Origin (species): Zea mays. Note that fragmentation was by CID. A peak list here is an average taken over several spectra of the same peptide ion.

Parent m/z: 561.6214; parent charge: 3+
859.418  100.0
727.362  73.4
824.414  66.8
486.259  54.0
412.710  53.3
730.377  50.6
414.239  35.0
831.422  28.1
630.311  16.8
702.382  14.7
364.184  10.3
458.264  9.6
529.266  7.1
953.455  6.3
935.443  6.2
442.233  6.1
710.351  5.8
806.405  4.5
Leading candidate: RDTIPFEPPTDPAAR (confidence 99%)
Cleavages seen: 7 of 14 | Residues whose order the peaks leave open: R1-I4, P5-F6, P12-R15
Assigned peaks: 859.42 [b(7)]; 727.36 [y(7)]; 824.41 [y(8)]; 486.26 [b(4)]; 412.71 [y(8)^2]; 730.38 [b(6)]; 414.24 [y(4)]; 831.42 [a(7)]; 630.31 [y(6)]; 702.38 [a(6)]; 364.18 [y(7)^2]; 458.26 [a(4)]; 529.27 [y(5)]; 953.46 [y(9)]; 935.44 [y(9)-H2O]; 806.41 [y(8)-H2O]